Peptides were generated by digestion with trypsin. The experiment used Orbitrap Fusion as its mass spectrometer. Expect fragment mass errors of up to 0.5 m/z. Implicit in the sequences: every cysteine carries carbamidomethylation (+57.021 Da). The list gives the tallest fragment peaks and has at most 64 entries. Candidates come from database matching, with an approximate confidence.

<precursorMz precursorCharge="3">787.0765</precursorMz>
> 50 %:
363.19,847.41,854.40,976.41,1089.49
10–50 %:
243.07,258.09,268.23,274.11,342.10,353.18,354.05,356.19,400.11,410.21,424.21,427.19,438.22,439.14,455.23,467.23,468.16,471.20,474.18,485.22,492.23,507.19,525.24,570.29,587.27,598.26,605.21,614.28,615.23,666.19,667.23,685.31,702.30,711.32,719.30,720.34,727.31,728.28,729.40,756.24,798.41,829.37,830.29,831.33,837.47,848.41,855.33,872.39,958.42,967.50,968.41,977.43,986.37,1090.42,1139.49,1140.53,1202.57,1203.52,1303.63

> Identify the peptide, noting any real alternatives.
IGANVCIGSLATILEQNLESEK (0.99)

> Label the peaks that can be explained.
y9 = 1089.49; y8 = 976.41; b9-18 = 854.40; y3 = 363.19; y7 = 847.41; y6 = 719.30; y9 M+1 = 1090.42; y8 M+1 = 977.43; y4 = 492.23; b6 = 615.23; b9 = 872.39; y6 M+1 = 720.34; b5 = 455.23; b6-17 = 598.26; b7 = 728.28; a5 = 427.19; y5 = 605.21; b7-17 = 711.32; y10 = 1202.57; y6-17 = 702.30; y4-18 = 474.18; y10 M+1 = 1203.52; y7^2+ = 424.21; b12-18^2+ = 570.29; b5-17 = 438.22; y5-18 or a6 = 587.27; y2-18 = 258.09; y7 M+1 = 848.41; y8-18 = 958.42; b10-18 = 967.50; b10-17 = 968.41; b4 = 356.19; y11 = 1303.63; y7-18 = 829.37

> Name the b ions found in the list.
b4, b5, b6, b7 and b9.

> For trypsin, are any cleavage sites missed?
None were missed.